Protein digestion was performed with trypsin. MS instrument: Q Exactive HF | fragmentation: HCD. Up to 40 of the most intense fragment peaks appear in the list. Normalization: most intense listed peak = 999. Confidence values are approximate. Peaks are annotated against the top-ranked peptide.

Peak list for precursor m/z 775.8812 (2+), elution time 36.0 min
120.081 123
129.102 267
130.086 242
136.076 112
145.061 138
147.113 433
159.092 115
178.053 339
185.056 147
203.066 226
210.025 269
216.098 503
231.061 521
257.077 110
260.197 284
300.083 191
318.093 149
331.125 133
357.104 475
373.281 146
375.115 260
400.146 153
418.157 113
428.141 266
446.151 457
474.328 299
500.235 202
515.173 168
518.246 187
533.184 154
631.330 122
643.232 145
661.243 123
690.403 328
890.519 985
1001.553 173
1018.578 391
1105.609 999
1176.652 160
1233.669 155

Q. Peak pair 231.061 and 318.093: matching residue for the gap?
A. The observed gap, 87.032, agrees with the residue mass of serine (S), 87.032.

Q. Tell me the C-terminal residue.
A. K, lysine.

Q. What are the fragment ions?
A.
y1-H2O 129.102
y1-NH3 130.086
int. SG 145.061
y1 147.113
a2 203.066
int. SQ 216.098
b2 231.061
y2 260.197
b3-H2O 300.083
b3 318.093
int. DSGA 331.125
b4-H2O 357.104
y3 373.281
b4 375.115
a5 418.157
b5-H2O 428.141
b5 446.151
y4 474.328
b6-H2O 515.173
b6 533.184
b7-H2O 643.232
b7 661.243
y6 690.403
y8 890.519
y9-NH3 1001.553
y9 1018.578
y10 1105.609
y11 1176.652
y12 1233.669

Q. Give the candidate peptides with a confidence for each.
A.
#1 DDSGASQISSETLIK	99%

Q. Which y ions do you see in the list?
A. y1, y2, y3, y4, y6, y8, y9, y10, y11 and y12.

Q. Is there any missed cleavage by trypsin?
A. None were missed.